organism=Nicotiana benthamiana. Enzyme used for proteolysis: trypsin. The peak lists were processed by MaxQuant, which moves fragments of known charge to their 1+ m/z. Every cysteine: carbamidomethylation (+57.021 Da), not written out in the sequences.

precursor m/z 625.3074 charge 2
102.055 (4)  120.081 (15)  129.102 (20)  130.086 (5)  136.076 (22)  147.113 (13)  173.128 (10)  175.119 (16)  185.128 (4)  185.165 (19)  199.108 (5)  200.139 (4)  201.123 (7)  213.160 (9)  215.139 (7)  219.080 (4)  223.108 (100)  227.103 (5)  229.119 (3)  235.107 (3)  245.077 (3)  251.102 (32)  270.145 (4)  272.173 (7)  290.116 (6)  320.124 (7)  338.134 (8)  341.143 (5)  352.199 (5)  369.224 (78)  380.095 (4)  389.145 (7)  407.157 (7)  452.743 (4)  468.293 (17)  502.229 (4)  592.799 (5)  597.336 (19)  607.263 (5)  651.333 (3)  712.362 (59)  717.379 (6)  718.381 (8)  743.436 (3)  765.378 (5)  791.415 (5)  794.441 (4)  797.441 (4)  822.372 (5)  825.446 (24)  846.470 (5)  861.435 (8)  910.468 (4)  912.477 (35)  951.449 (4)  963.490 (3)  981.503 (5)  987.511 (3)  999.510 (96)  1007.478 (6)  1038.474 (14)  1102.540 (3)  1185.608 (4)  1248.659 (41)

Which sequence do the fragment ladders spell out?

The precursor at m/z 625.3074 with charge 2+ has a neutral mass of 1248.600 Da.

y series (read from the C-terminus; start 19.018, water plus a proton):
y1 175.119: +156.101 = R
y2 272.173: +97.054 = P
y3 369.224: +97.051 = P
y4 468.293: +99.069 = V
y5 597.336: +129.043 = E
y6 712.362: +115.026 = D
y7 825.446: +113.084 = L/I
y8 912.477: +87.031 = S
y9 999.510: +87.033 = S
From the last y ion to the whole peptide (MH+): 250.10 = possibly S + Y

b series | from N-terminus | start H+ (1.007):
b2 251.102: +250.095 = possibly S + Y
b3 338.134: +87.032 = S

Reading, N- to C-terminus: [gap 250.095]SSLDEVPPR (unresolved stretches are given as masses). Read L as L or I.

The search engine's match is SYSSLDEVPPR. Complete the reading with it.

250.095: SY, 250.095 by calculation
Whole peptide: calculated 1248.599 Da, measured 1248.600.

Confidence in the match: 99%
Assigned peaks: 175.119: y1, 272.173: y2, 369.224: y3, 468.293: y4, 597.336: y5, 712.362: y6, 825.446: y7, 912.477: y8, 999.510: y9, 251.102: b2, 338.134: b3, 352.199: y3-17, 981.503: y9-18, 320.124: b3-18, 407.157: b4-18, 223.108: a2, 173.128: internal SL-28, 201.123: internal SL, 229.119: internal LD, 245.077: internal DE, 102.055: E immonium, 136.076: Y immonium